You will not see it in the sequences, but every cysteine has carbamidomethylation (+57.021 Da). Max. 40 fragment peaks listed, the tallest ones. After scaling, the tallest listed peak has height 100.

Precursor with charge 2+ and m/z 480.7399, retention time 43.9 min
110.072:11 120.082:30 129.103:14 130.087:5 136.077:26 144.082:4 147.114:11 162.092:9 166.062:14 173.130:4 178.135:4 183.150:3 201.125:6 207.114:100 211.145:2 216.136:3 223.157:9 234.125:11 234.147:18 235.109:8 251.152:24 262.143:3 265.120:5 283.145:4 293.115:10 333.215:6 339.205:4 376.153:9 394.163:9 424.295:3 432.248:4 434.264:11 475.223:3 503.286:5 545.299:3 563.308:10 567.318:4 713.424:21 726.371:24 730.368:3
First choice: SFYETVSK
Match probability: 99%
Close rivals: none in contention
Modifications: none
Cleavages seen: 6 of 7
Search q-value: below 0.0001
Taxon: Candida albicans
Stretches of unproven order: S1-F2
Peak identities: 120.082: immonium F, 129.103: y1-H2O, 130.087: y1-NH3, 136.077: immonium Y, 147.114: y1, 173.130: int(TV-CO), 201.125: int(TV), 207.114: a2, 216.136: y2-H2O, 234.147: y2, 235.109: b2, 265.120: int(YE-CO), 293.115: int(YE), 333.215: y3, 376.153: int(YET-H2O), 394.163: int(YET), 434.264: y4, 545.299: y5-H2O, 563.308: y5, 726.371: y6

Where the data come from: This one is from Candida albicans. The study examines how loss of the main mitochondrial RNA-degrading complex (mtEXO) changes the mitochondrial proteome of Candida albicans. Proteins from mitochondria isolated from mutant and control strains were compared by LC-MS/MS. The digestion used trypsin. Instrument and fragmentation method: LTQ Orbitrap Elite, HCD.